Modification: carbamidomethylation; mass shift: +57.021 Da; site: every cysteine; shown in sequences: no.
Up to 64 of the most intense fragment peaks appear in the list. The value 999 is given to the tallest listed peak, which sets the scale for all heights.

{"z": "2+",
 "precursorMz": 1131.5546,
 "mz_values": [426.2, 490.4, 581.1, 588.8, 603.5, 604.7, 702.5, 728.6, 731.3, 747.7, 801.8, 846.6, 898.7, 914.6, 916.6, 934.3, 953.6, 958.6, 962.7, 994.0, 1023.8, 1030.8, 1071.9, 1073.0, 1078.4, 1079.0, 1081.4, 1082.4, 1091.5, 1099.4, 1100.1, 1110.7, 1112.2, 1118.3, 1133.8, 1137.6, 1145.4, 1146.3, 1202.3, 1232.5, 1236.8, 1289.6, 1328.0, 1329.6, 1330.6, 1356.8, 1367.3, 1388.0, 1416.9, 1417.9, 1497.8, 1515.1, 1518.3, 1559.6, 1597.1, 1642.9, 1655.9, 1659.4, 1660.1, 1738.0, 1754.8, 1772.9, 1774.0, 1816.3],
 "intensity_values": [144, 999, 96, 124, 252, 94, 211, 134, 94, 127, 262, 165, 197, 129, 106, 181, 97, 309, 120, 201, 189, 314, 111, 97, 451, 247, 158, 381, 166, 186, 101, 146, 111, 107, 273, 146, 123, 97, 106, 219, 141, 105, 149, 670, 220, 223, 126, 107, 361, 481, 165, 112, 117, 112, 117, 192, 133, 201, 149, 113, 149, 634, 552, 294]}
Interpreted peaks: 490.4 y4 | 603.5 y5 +L | 702.5 y6 +V | 801.8 y7 +V | 1329.6 y13 | 1416.9 y14 +S | 994.0 y20++ | 747.7 b7 | 846.6 b8 +V | 1289.6 b13 | 1660.1 b17 | 1772.9 b18 +L | 1642.9 b17-NH3 | 916.6 y8 or b9-NH3 | 1030.8 y10 or b10 | 1232.5 y12 or b12 | 604.7 y5 13C | 1330.6 y13 13C | 1774.0 b18 13C
Proposed peptide: YIAVGNEVSPSN(deam)GGDVVLPAM(ox)R
Match probability: 99%
Alternative assignments: none found
Modified residues: deamidation on N12 and oxidation on M21
Chemical formula: C97H156N26O34S
Backbone bonds with an ion: 9 of 21
Protein: Probable glucan endo-1,3-beta-glucosidase At4g16260 (At4g16260, Q8VZJ2)
Position in protein: 110-131
Residues the ladder does not order: Y1-I2, A3-E7, P10-G13, G14-D15, P19-R22

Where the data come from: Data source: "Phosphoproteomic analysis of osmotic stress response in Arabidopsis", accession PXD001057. The material is from Arabidopsis thaliana. Experimental condition: strain: Columbia-0; genotype: wild type; time: 10 d growth, 5 min treatment; medium: modified Murashige and Skoog liquid medium with 1% sucrose; extract: soluble fraction, phosphopeptides enriched by TiO2; fraction: SCX fraction 6. For these measurements the instrument was LTQ Orbitrap. Fragment m/z values are accurate only to about 0.5.